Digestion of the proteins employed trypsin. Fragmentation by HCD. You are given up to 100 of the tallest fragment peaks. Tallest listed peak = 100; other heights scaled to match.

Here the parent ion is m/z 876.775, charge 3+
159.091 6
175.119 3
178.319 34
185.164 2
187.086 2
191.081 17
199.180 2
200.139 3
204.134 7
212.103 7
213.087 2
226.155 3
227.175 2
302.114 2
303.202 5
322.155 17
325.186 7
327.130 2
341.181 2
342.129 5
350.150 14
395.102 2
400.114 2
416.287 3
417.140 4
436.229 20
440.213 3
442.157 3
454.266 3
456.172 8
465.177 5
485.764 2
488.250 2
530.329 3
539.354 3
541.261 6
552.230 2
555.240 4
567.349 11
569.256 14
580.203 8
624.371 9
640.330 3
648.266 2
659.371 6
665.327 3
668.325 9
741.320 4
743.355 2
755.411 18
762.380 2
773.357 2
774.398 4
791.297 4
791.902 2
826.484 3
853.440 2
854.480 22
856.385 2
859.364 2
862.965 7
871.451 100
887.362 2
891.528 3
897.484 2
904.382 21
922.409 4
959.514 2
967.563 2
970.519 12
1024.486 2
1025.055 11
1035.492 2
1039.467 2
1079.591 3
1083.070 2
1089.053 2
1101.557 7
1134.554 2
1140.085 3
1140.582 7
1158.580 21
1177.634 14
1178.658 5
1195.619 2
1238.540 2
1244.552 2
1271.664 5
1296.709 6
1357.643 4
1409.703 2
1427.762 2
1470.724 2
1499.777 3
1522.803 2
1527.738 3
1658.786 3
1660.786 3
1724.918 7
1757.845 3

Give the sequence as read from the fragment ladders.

The 3+ precursor at m/z 876.775 corresponds to a neutral mass of 2627.303 Da.

y series (read from the C-terminus; start 19.018, water plus a proton):
y2 204.134: +185.116 = possibly G + K
y3 303.202: +99.068 = V
y4 416.287: +113.085 = L/I
y5 530.329: +114.042 = N
y6 659.371: +129.042 = E
y7 774.398: +115.027 = D
y8 871.451: +97.053 = P
y9 970.519: +99.068 = V
y10 1101.557: +131.038 = M
y11 1158.580: +57.023 = G
y12 1271.664: +113.084 = L/I
y14 1499.777: +228.113 = possibly D + L/I, or E + V, or M + P
y16 1724.918: +225.141 = possibly K + P
Difference between MH+ and the last y ion: 903.39 = an unread stretch

b series, read from the N-terminus, beginning at a proton (1.007):
b2 350.150: +349.143 = possibly W + Y
b3 465.177: +115.027 = D
b4 580.203: +115.026 = D
b6 791.297: +211.094 = possibly N + P
b7 904.382: +113.085 = L/I
b(n) 1244.552: +340.170 = an unread stretch
b(n) 1357.643: +113.091 = L/I
b(n) 1470.724: +113.081 = L/I
b(n) 1527.738: +57.014 = G
b(n) 1658.786: +131.048 = M
b(n) 1757.845: +99.059 = V

The complement of y 1499.777 lies 115.01 from b 1244.552: D

From these steps alone: [349.143 Da]DD[211.094 Da]L[225.141 Da]DLLGMVPDENLV[185.116 Da]. Mass does not tell L from I, so L stands for either.

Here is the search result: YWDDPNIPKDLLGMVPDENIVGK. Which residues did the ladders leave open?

349.143 = YW (calculated 349.143)
211.094 = PN (calculated 211.096)
225.141 = PK (calculated 225.148)
185.116 = GK (calculated 185.116)
Its calculated mass is 2627.294 Da, and the precursor gives 2627.303.

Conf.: firm, 99%
What each peak is:
m/z 159.091: immonium W
m/z 199.180: int(LL-CO)
m/z 204.134: y2
m/z 212.103: int(PN)
m/z 213.087: int(DP)
m/z 226.155: int(PK)
m/z 227.175: int(LL)
m/z 302.114: int(WD)
m/z 303.202: y3
m/z 322.155: a2
m/z 325.186: int(PNI)
m/z 327.130: int(DPN)
m/z 341.181: int(PKD)
m/z 342.129: int(PDE)
m/z 350.150: b2
m/z 416.287: y4
m/z 417.140: int(WDD)
m/z 436.229: y8²⁺
m/z 440.213: int(DPNI)
m/z 442.157: int(DDPN)
m/z 454.266: int(IPKD)
m/z 456.172: int(PDEN)
m/z 465.177: b3
m/z 485.764: y9²⁺
m/z 530.329: y5
m/z 567.349: int(PKDLL)
m/z 569.256: int(PDENI)
m/z 580.203: b4
m/z 624.371: int(PKDLLG)
m/z 659.371: y6
m/z 668.325: int(PDENIV)
m/z 774.398: y7
m/z 791.297: b6
m/z 853.440: y8-H2O
m/z 862.965: y16²⁺
m/z 871.451: y8
m/z 887.362: b7-NH3
m/z 904.382: b7
m/z 970.519: y9
m/z 1025.055: y19²⁺
m/z 1101.557: y10
m/z 1140.085: y21²⁺
m/z 1140.582: y21²⁺ M+1
m/z 1158.580: y11
m/z 1244.552: b10
m/z 1271.664: y12
m/z 1357.643: b11
m/z 1470.724: b12
m/z 1499.777: y14
m/z 1527.738: b13
m/z 1658.786: b14
m/z 1724.918: y16
m/z 1757.845: b15